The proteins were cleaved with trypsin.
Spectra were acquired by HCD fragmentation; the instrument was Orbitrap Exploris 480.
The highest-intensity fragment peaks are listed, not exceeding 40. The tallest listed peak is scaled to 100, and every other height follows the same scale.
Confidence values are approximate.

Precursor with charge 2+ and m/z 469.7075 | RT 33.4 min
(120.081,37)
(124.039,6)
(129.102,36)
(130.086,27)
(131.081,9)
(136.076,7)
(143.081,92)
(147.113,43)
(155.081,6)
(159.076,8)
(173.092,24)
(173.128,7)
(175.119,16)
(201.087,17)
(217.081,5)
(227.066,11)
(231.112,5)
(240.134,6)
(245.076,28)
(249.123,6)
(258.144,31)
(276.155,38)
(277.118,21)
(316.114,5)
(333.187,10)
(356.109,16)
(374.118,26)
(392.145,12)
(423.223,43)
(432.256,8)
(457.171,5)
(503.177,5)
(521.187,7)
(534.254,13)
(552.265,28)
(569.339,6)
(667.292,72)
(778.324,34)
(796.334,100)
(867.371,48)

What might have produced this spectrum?
  AAEDEFEK (99%)

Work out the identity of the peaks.
147.113 [y1 +K], 276.155 [y2 +E], 423.223 [y3 +F], 552.265 [y4 +E], 667.292 [y5 +D], 796.334 [y6 +E], 867.371 [y7 +A], 143.081 [b2 +AA], 129.102 [y1-H2O], 130.086 [y1-NH3], 258.144 [y2-H2O], 534.254 [y4-H2O], 778.324 [y6-H2O], 173.092 [int(AE-CO)], 201.087 [int(AE)], 217.081 [int(ED-CO)], 227.066 [int(ED-H2O)], 245.076 [int(ED)], 249.123 [int(EF-CO)], 277.118 [int(EF)], 316.114 [int(AED)], 356.109 [int(EDE-H2O)], 374.118 [int(EDE)], 392.145 [int(DEF)], 521.187 [int(EDEF)], 120.081 [immonium F]

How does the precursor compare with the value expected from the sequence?
The error is -2.6 ppm, given a calculated m/z of 469.7087.